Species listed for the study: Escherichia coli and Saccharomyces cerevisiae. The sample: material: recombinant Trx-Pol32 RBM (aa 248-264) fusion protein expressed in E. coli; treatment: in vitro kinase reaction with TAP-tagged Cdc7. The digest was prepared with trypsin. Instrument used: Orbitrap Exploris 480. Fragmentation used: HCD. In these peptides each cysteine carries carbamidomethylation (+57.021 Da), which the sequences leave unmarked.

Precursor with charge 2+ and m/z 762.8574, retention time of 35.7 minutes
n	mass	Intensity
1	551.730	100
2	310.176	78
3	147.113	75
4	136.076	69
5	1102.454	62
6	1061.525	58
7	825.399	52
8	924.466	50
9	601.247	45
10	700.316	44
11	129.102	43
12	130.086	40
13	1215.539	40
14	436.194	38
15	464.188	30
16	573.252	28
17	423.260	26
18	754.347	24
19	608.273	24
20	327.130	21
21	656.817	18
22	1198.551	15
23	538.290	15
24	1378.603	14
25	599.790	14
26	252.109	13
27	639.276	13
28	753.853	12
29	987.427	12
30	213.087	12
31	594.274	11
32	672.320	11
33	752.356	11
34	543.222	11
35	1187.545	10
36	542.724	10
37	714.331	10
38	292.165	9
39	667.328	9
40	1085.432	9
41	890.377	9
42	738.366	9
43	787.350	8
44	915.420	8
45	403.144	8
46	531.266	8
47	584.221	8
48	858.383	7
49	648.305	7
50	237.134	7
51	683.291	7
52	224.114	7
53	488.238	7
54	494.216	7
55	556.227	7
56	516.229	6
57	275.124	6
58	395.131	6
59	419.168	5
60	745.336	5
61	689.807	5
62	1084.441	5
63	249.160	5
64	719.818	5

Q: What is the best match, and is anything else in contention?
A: PDNHHVSAEDLYK
Est. probability: 0.99

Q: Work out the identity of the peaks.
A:
147.113: y1
310.176: y2
423.260: y3
538.290: y4
667.328: y5
738.366: y6
825.399: y7
924.466: y8
1061.525: y9
531.266: y9²⁺
599.790: y10²⁺
656.817: y11²⁺
714.331: y12²⁺
213.087: b2
327.130: b3
464.188: b4
601.247: b5
700.316: b6
787.350: b7
858.383: b8
987.427: b9
494.216: b9²⁺
1102.454: b10
551.730: b10²⁺
1215.539: b11
608.273: b11²⁺
1378.603: b12
689.807: b12²⁺
129.102: y1-H2O
130.086: y1-NH3
292.165: y2-H2O
648.305: y11-NH3²⁺
584.221: b5-NH3
683.291: b6-NH3
1084.441: b10-H2O
1085.432: b10-NH3
542.724: b10-H2O²⁺
543.222: b10-NH3²⁺
436.194: a4
573.252: a5
672.320: a6
1187.545: a11
753.853: prec-H2O²⁺
754.347: prec-NH3²⁺
224.114: internal-NH-CO
237.134: internal-HV
252.109: internal-NH
275.124: internal-HH
403.144: internal-SAED
488.238: internal-NHHV
136.076: immonium Y

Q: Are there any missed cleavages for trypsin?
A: The peptide contains none.